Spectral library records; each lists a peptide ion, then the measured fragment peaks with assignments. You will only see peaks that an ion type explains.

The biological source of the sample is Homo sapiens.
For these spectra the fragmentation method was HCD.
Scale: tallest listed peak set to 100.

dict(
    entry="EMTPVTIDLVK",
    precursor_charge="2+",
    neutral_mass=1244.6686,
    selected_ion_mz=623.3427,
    msms=[(129.103,19,"y1-H2O"),(130.087,13,"y1-NH3"),(147.113,23,"y1"),(169.134,47,"int(PV-CO)"),(197.129,21,"int(PV)"),(215.139,11,"int(TI)"),(233.096,56,"a2"),(243.080,16,"b2-H2O"),(261.091,37,"b2"),(298.176,15,"int(TPV)"),(344.128,25,"b3-H2O"),(359.265,13,"y3"),(442.777,59,"y8^2+"),(474.293,15,"y4"),(484.294,11,"y9-H2O^2+"),(493.300,11,"y9^2+"),(526.288,19,"int(PVTID)"),(587.377,15,"y5"),(639.372,16,"int(PVTIDL)"),(688.425,68,"y6"),(787.494,26,"y7"),(884.546,100,"y8"),(985.594,21,"y9")]
)
Match probability: 99%

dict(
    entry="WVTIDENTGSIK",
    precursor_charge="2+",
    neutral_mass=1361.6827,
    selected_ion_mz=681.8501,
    msms=[(129.102,41,"y1-H2O"),(130.086,18,"y1-NH3"),(147.113,39,"y1"),(159.092,52,"imm(W)"),(173.129,23,"int(VT-CO)"),(187.144,19,"int(TI-CO)"),(201.124,22,"int(VT)"),(215.139,14,"int(TI)"),(216.098,13,"int(NT)"),(258.160,100,"a2"),(260.197,10,"y2"),(286.155,26,"b2"),(748.384,12,"y7"),(863.412,33,"y8"),(976.494,23,"y9"),(1077.544,79,"y10"),(1176.608,13,"y11")]
)
Match probability: 99%

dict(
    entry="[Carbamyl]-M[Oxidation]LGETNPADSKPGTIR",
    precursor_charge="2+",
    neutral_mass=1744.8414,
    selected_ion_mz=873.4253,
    msms=[(175.119,20,"y1"),(191.048,34,"b1"),(304.132,13,"b2"),(361.153,16,"b3"),(490.198,12,"b4"),(543.324,67,"y5"),(596.306,7,"int(PADSKP)"),(721.864,15,"y14^2+"),(758.453,46,"y7"),(778.402,24,"y15^2+"),(778.910,28,"y15^2+ 13C"),(841.428,45,"p-CH4SO^2+"),(864.920,33,"p-NH3^2+"),(865.417,40,"p-NH3^2+ 13C"),(1041.567,100,"y10"),(1155.610,23,"y11"),(1256.667,26,"y12"),(1442.719,17,"y14")]
)
Match probability: 99%

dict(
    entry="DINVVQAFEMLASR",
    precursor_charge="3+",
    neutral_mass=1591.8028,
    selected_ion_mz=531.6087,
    msms=[(120.081,63,"imm(F)"),(158.092,4,"y1-NH3"),(175.119,15,"y1"),(186.124,26,"int(NV-CO)"),(191.118,5,"int(AF-CO)"),(201.123,100,"a2"),(214.118,22,"int(NV)"),(219.112,4,"int(AF)"),(228.134,14,"int(IN)"),(229.118,24,"b2"),(245.126,6,"y2-NH3"),(249.124,6,"int(FE-CO)"),(262.151,14,"y2"),(277.118,11,"int(FE)"),(299.172,6,"int(VQA)"),(313.186,10,"int(NVV)"),(315.177,4,"y3-H2O"),(316.160,6,"y3-NH3"),(333.188,62,"y3"),(343.161,41,"b3"),(414.238,9,"a4"),(442.229,34,"b4"),(446.272,57,"y4"),(517.758,6,"y9-H2O^2+"),(541.299,13,"b5"),(577.312,77,"y5"),(688.346,13,"y6-H2O"),(706.355,72,"y6"),(723.369,5,"b7-NH3"),(740.393,18,"b7"),(853.422,35,"y7"),(924.460,39,"y8"),(1035.496,5,"y9-NH3"),(1052.518,19,"y9"),(1151.587,14,"y10")]
)
Match probability: 99%

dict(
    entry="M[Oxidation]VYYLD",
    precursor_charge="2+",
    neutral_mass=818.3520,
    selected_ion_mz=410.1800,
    msms=[(116.034,19,"y1-H2O"),(134.045,100,"y1"),(136.076,40,"imm(Y)"),(183.113,4,"b2-CH4SO"),(219.116,18,"a2"),(229.119,6,"y2-H2O"),(247.110,35,"b2"),(382.181,7,"a3"),(509.240,9,"b4-CH4SO"),(545.241,15,"a4"),(573.238,23,"b4")]
)
Match probability: 90%